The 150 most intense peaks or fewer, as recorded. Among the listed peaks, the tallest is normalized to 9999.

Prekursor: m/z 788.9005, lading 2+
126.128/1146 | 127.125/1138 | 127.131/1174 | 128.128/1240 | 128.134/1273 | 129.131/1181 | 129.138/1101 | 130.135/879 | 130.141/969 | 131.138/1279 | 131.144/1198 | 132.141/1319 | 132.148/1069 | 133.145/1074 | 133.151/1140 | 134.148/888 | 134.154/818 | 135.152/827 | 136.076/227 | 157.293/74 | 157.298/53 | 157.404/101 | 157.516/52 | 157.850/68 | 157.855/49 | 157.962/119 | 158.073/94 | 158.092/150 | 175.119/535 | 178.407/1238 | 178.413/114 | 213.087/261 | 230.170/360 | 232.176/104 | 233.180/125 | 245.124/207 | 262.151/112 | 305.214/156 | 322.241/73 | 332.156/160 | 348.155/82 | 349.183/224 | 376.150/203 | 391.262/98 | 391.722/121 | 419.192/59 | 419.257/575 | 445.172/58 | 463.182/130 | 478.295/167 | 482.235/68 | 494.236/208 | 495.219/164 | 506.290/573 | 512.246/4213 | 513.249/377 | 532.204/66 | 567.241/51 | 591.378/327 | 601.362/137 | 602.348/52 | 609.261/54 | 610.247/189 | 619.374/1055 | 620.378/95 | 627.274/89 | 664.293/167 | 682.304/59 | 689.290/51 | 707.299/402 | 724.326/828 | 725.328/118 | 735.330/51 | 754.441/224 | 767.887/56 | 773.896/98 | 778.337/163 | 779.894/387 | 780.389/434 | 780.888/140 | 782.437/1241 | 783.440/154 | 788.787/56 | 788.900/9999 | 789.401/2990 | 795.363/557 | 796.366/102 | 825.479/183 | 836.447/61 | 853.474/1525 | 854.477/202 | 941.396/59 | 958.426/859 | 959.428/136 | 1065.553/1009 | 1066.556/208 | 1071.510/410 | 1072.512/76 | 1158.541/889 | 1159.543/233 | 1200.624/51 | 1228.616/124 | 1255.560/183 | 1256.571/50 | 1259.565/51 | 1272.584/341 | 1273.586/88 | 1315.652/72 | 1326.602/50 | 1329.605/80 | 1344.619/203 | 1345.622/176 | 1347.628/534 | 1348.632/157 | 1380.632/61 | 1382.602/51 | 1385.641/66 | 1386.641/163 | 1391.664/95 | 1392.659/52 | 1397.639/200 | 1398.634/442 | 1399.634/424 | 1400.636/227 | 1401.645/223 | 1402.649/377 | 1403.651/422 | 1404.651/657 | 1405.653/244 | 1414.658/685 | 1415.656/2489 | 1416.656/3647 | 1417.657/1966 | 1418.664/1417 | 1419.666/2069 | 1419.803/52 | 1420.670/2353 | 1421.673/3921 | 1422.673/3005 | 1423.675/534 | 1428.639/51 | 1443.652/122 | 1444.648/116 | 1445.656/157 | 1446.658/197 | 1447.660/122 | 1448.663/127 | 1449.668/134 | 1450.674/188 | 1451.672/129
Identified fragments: 175.119 [y1 +R]; 262.151 [y2 +S]; 349.183 [y3 +S]; 512.246 [y4 +Y]; 627.274 [y5 +D]; 724.326 [y6 +P]; 795.363 [y7 +A]; 958.426 [y8 +Y]; 1071.510 [y9 +L]; 1158.541 [y10 +S]; 419.257 [b1 +(tmtpro)-N]; 506.290 [b2 +S]; 619.374 [b3 +L]; 782.437 [b4 +Y]; 853.474 [b5 +A]; 1065.553 [b7 +PD]; 1228.616 [b8 +Y]; 1315.652 [b9 +S]; 158.092 [y1-NH3]; 245.124 [y2-NH3]; 332.156 [y3-NH3]; 494.236 [y4-H2O]; 495.219 [y4-NH3]; 609.261 [y5-H2O]; 610.247 [y5-NH3]; 707.299 [y6-NH3]; 778.337 [y7-NH3]; 941.396 [y8-NH3]; 601.362 [b3-H2O]; 602.348 [b3-NH3]; 836.447 [b5-NH3]; 391.262 [a1]; 478.295 [a2]; 591.378 [a3]; 754.441 [a4]; 825.479 [a5]; 1200.624 [a8]; 779.894 [precursor-H2O^2]; 780.389 [precursor-NH3^2]; 788.900 [precursor^2]; 213.087 [int PD]; 376.150 [int PDY]; 463.182 [int PDYS]; 136.076 [imm Y]; 305.214 [intact tag]; 126.128 [reporter]; 127.125 [reporter]; 127.131 [reporter]; 128.128 [reporter]; 128.134 [reporter]; 129.131 [reporter]; 129.138 [reporter]; 130.135 [reporter]; 130.141 [reporter]; 131.138 [reporter]; 131.144 [reporter]; 132.141 [reporter]; 132.148 [reporter]; 133.145 [reporter]; 133.151 [reporter]; 134.148 [reporter]; 134.154 [reporter]; 135.152 [reporter]; 513.249 [y4 13C]; 620.378 [b3 13C]; 725.328 [y6 13C]; 780.888 [precursor-NH3^2 13C]; 783.440 [b4 13C]; 789.401 [precursor^2 13C]; 796.366 [y7 13C]; 854.477 [b5 13C]; 959.428 [y8 13C]; 1066.556 [b7 13C]; 1072.512 [y9 13C]; 1159.543 [y10 13C]
Likeliest peptide: (tmtpro)-NSLYAPDYSSR, 99%
Monoisotopic mass: 1575.7854 Da
Share of listed intensity explained: 62%
Cleavages seen: 10 of 10
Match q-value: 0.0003
Source protein: CBY1-interacting BAR domain-containing protein 1 (CIBAR1, A1XBS5)
Taxon: Homo sapiens
Precursor neutral mass: 1575.786 Da
Order taken from the database: none

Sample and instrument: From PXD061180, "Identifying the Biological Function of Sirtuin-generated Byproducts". Species sampled: Homo sapiens. Sample details: strain: HCT116; material: cell lysate; extract: soluble fraction after 48-58 °C heat gradient; multiplexed treatments: water control, O-acetyl-ADP-ribose, ADP-ribose, nicotinamide, NAD, AMP (1 mM each). Digestion: trypsin. Acquired on Orbitrap Fusion Lumos with HCD.